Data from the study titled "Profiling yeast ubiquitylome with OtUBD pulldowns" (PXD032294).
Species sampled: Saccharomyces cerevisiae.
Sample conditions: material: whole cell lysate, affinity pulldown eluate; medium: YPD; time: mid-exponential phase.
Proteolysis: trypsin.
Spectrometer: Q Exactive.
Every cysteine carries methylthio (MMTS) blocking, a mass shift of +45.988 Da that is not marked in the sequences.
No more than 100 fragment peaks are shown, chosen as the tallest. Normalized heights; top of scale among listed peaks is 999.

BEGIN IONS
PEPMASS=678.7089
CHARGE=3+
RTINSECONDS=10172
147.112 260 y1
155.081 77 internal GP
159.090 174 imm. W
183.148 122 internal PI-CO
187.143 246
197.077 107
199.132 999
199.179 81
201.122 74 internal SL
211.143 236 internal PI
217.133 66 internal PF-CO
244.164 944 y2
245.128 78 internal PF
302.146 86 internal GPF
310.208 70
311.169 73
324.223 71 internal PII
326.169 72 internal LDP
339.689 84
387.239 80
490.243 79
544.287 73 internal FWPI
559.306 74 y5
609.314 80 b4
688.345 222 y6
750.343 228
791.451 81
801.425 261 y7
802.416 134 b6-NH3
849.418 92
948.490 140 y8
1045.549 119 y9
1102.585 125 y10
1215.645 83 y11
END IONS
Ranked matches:
  FKFWPIIGPFLESLDPK | near certain, 99%
PTMs: none
Calculated monoisotopic mass: 2033.1026 Da
Precursor error: +1.1 ppm
Explained intensity: 62%
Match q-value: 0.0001
Species: Saccharomyces cerevisiae
Precursor neutral mass: 2033.105 Da
Order not fixed by the main ion series: F1-W4, P5-I6, S13-D15